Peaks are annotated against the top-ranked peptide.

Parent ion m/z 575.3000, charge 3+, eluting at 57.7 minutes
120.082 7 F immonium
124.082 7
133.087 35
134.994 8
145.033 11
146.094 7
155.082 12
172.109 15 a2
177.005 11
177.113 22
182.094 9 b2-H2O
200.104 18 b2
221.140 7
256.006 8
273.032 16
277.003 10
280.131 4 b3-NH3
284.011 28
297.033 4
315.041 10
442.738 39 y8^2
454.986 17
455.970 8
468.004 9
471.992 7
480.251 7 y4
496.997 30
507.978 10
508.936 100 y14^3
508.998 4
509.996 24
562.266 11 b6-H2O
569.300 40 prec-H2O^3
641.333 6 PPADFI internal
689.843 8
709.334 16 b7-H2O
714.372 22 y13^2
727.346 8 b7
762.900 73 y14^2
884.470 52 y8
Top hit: QAPPADFIPAHVAFDK - 0.90
Modifications: none
Formula: C81H118N20O22
Precursor mass error: +3.0 ppm
Intensity explained: 58%
Cleavages seen: 5 of 15
Protein: EF-hand domain-containing protein 1 (EFHC1, Q5JVL4)
Taxon: Homo sapiens
Neutral mass: 1722.878 Da

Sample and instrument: This sample is of Homo sapiens origin. Digestion protease: trypsin. Fragmentation: HCD.